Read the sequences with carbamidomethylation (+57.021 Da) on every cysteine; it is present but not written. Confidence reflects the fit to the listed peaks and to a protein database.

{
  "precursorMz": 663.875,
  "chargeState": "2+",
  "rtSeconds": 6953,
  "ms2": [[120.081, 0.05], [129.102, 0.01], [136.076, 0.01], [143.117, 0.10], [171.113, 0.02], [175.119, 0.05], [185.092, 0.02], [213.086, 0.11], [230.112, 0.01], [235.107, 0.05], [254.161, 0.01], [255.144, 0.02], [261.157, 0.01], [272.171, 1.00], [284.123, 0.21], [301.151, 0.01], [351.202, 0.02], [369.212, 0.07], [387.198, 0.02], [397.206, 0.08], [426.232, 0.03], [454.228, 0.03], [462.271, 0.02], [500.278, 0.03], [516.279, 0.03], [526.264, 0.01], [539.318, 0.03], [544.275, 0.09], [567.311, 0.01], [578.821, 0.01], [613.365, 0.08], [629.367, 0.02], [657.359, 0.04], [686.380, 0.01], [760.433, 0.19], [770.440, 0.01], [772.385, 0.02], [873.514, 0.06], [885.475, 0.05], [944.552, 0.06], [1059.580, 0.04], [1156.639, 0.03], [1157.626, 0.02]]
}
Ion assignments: 175.12 y1 +R, 272.17 y2 +P, 387.20 y3 +D, 500.28 y4 +I, 613.37 y5 +I, 760.43 y6 +F, 873.51 y7 +L, 944.55 y8 +A, 1059.58 y9 +D, 1156.64 y10 +P, 578.82 y10^2, 171.11 b2 +GL, 454.23 b5 +PDA, 567.31 b6 +L, 254.16 y2-H2O, 255.14 y2-NH3, 143.12 a2, 426.23 a5, 539.32 a6, 185.09 int. PD-CO, 213.09 int. PD, 261.16 int. LF, 284.12 int. PDA, 397.21 int. LPDA, 544.28 int. PDALF, 657.36 int. PDALFI, 120.08 Imm-F
Match: GLPDALFIIDPR (high)
Elemental formula: C62H99N15O17; Theoretical neutral mass: 1325.7343 Da; From protein: Small ribosomal subunit protein uS2 (rpsB, A0ABM5LWD6); Taxon: Bacillus atrophaeus; Measured neutral mass: 1325.735 Da; Residues whose order the peaks leave open: G1-L2

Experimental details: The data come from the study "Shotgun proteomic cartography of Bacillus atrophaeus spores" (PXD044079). Taxonomy: Bacillus atrophaeus ATCC 9372. Recorded for this sample: strain: ATCC 9372; material: spores; extract: SDS-PAGE single band, trypsin digest. Enzymatic digestion was performed using trypsin. Analysis was carried out on Q Exactive HF.